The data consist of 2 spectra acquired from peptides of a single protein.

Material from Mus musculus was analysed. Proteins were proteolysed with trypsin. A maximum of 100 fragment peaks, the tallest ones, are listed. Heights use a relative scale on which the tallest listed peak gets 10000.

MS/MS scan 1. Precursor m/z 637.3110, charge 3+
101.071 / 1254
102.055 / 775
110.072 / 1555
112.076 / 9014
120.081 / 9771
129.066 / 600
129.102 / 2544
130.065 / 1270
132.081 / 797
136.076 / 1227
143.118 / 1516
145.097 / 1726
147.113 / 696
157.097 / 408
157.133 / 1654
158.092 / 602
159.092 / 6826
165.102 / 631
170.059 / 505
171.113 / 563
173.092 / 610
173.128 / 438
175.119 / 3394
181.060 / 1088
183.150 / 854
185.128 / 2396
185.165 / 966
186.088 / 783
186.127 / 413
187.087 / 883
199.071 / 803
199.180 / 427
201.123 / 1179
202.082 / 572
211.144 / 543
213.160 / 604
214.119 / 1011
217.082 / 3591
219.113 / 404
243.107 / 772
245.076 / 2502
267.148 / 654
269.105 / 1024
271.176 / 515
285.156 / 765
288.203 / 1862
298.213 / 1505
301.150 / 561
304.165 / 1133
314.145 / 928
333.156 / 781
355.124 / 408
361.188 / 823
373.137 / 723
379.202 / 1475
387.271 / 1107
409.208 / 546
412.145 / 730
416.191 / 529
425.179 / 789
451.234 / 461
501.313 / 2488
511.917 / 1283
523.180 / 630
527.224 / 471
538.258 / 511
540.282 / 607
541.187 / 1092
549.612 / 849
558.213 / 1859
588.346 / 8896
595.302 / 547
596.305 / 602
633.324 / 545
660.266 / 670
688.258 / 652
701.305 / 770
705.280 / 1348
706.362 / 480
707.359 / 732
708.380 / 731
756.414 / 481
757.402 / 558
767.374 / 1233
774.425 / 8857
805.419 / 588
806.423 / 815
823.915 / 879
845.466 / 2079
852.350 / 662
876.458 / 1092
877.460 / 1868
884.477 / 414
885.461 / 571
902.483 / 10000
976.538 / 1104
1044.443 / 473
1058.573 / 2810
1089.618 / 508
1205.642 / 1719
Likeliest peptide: DEGANAFFK[Formyl]GAWSNVLR (fairly confident)
Annotation: [(101.071, "GA-CO internal"), (102.055, "E immonium"), (120.081, "F immonium"), (129.066, "GA internal"), (158.092, "y1-NH3"), (159.092, "W immonium"), (175.119, "y1"), (185.165, "VL-CO internal"), (186.088, "AN internal"), (202.082, "SN internal"), (213.160, "VL internal"), (214.119, "K[Formyl]G internal"), (217.082, "a2"), (219.113, "AF internal"), (243.107, "GAN internal"), (245.076, "b2"), (271.176, "y2-NH3"), (285.156, "K[Formyl]GA internal"), (288.203, "y2"), (301.150, "SNV internal"), (304.165, "FK[Formyl] internal"), (314.145, "GANA internal"), (333.156, "NAF internal"), (355.124, "b4-H2O"), (361.188, "FK[Formyl]G internal"), (373.137, "b4"), (379.202, "y6-NH3^2"), (387.271, "y3"), (451.234, "FFK[Formyl] internal"), (501.313, "y4"), (541.187, "b6-NH3"), (558.213, "b6"), (588.346, "y5"), (688.258, "b7-NH3"), (705.280, "b7"), (756.414, "y6-H2O"), (757.402, "y6-NH3"), (774.425, "y6"), (845.466, "y7"), (852.350, "b8"), (884.477, "y8-H2O"), (885.461, "y8-NH3"), (902.483, "y8"), (1058.573, "y9"), (1205.642, "y10")]

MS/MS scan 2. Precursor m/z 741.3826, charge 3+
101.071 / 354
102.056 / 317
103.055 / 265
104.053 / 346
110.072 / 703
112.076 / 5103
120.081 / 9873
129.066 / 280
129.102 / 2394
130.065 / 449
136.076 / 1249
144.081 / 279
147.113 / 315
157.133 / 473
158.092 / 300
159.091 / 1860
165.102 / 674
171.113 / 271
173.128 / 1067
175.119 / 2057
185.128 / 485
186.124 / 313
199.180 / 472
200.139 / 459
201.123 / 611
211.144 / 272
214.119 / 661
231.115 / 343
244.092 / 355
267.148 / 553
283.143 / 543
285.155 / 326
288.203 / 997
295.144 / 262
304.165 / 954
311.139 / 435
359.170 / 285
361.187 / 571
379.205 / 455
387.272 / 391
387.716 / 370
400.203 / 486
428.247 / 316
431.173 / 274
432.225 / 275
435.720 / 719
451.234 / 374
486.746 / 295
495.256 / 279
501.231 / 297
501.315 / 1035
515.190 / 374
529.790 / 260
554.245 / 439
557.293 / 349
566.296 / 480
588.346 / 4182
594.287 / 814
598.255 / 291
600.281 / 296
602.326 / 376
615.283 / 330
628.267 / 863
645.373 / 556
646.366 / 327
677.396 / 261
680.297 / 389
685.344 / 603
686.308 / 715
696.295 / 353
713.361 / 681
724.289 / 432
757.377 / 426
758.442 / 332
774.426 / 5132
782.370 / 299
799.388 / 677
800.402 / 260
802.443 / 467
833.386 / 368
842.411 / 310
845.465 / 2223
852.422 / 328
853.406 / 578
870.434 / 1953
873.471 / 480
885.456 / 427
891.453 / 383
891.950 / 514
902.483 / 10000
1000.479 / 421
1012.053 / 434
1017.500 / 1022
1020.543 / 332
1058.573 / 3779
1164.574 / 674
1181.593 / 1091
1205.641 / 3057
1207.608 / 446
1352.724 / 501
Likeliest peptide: IAKDEGANAFFK[Formyl]GAWSNVLR (fairly confident)
Annotation: [(101.071, "GA-CO internal"), (102.056, "E immonium"), (120.081, "F immonium"), (129.066, "GA internal"), (157.133, "a2"), (158.092, "y1-NH3"), (159.091, "W immonium"), (175.119, "y1"), (185.128, "b2"), (186.124, "K[Formyl]G-CO internal"), (200.139, "AK internal"), (214.119, "K[Formyl]G internal"), (267.148, "FF-CO internal"), (285.155, "K[Formyl]GA internal"), (288.203, "y2"), (295.144, "FF internal"), (304.165, "FK[Formyl] internal"), (361.187, "FK[Formyl]G internal"), (379.205, "y6-NH3^2"), (387.272, "y3"), (387.716, "y6^2"), (400.203, "b8^2"), (428.247, "b4"), (432.225, "FK[Formyl]GA internal"), (435.720, "b9^2"), (451.234, "FFK[Formyl] internal"), (501.315, "y4"), (529.790, "y9^2"), (557.293, "b5"), (588.346, "y5"), (774.426, "y6"), (782.370, "b8-NH3"), (799.388, "b8"), (845.465, "y7"), (852.422, "b9-H2O"), (853.406, "b9-NH3"), (870.434, "b9"), (885.456, "y8-NH3"), (902.483, "y8"), (1000.479, "b10-NH3"), (1017.500, "b10"), (1058.573, "y9"), (1164.574, "b11"), (1205.641, "y10")]

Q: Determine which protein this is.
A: ADP/ATP translocase 1 (Slc25a4, P48962).

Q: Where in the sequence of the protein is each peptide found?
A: IAKDEGANAFFKGAWSNVLR (261-280), DEGANAFFKGAWSNVLR (264-280).

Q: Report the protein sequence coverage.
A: Together they cover 20 out of 298 residues (7%).